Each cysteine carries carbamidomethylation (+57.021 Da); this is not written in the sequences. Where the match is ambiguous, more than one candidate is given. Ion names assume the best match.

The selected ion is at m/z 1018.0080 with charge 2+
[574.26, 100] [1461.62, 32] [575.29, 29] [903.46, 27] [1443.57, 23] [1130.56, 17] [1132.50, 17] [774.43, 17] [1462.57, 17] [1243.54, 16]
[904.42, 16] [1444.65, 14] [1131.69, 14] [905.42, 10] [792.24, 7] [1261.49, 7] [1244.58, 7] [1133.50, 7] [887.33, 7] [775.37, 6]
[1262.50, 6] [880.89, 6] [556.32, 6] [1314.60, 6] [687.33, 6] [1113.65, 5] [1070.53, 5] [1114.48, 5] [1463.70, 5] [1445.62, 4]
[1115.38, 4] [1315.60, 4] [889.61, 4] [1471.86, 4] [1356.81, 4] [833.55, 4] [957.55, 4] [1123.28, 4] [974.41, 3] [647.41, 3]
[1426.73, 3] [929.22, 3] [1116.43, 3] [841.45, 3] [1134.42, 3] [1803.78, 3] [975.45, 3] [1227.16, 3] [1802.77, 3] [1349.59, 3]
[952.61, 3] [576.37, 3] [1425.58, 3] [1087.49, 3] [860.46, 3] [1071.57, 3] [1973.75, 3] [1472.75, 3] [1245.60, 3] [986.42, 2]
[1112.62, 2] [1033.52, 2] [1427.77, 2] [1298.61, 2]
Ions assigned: 574.26 -> y6, 687.33 -> y7, 774.43 -> y8, 903.46 -> y9, 1130.56 -> y11, 1356.81 -> y13, 1471.86 -> y14, 792.24 -> b7, 1033.52 -> b9, 1132.50 -> b10, 1261.49 -> b11, 1461.62 -> b13, 556.32 -> y6-H2O, 1112.62 -> y11-H2O, 887.33 -> b8-H2O, 1443.57 -> b13-H2O, 1243.54 -> y12 or b11-H2O, 575.29 -> y6 isotope, 775.37 -> y8 isotope, 904.42 -> y9 isotope, 1131.69 -> y11 isotope, 1133.50 -> b10 isotope, 1262.50 -> b11 isotope, 1462.57 -> b13 isotope, 1472.75 -> y14 isotope
Peptide: GM(+15.99)MLDDLLQVESIPGSVSK
Certainty: about even, 55%
Lower-ranked matches: GMM(+15.99)LDDLLQVESIPGSVSK [about even, 45%]
The doubt is over which residue is modified.
Observed mass: 2034.001 Da

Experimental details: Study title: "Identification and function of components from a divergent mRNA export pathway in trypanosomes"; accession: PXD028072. Organism: Trypanosoma cruzi Dm28c. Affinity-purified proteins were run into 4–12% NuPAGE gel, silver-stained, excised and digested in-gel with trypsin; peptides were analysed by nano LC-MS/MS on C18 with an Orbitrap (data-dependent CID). Experimental condition: strain: Dm28c; treatment: pull-down bait TcSub2. Digested with trypsin. What were the spectra measured on? LTQ Orbitrap XL ETD. Fragments were measured at unit resolution, so match them within 0.5 m/z.